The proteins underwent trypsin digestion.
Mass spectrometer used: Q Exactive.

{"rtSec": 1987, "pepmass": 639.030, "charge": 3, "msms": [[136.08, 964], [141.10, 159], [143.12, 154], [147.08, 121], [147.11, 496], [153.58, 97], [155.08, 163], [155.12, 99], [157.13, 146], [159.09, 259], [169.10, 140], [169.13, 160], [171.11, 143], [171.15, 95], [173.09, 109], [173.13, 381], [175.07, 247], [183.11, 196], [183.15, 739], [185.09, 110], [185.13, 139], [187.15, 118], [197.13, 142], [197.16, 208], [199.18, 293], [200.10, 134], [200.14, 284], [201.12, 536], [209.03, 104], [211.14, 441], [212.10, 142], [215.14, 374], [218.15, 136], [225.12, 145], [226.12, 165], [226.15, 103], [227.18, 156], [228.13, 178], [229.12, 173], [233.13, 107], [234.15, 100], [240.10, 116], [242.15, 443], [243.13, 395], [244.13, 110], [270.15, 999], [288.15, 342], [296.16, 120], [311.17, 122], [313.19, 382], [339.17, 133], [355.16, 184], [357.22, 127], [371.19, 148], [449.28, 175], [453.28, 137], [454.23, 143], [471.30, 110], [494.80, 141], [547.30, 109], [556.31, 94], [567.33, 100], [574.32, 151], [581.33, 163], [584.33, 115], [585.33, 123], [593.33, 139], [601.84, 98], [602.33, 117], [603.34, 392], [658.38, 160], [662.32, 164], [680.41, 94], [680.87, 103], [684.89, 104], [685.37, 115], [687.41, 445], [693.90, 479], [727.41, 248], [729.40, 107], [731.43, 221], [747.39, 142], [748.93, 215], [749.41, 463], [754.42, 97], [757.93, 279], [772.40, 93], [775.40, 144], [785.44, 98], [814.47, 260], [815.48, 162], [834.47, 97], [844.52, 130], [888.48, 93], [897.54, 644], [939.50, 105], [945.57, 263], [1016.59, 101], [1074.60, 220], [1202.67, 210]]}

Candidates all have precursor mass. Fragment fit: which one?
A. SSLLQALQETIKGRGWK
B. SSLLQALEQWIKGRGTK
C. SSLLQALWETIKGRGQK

It's A: SSLLQALQETIKGRGWK.

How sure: 99%
Fragment ions:
y1	147.11
y5	603.34
y6	731.43
y7	844.52
y8	945.57
y9	1074.60
y10	1202.67
y10++	601.84
y11++	658.38
y12++	693.90
y13++	757.93
y14++	814.47
b2	175.07
b3	288.15
y10-NH3++	593.33
y12-H2O++	684.89
y13-H2O++	748.93
y13-NH3++	749.41
b3-H2O	270.15
a2	147.08
internal LQA	313.19
internal LQE	371.19
imm(W)	159.09
y10++ M+1	602.33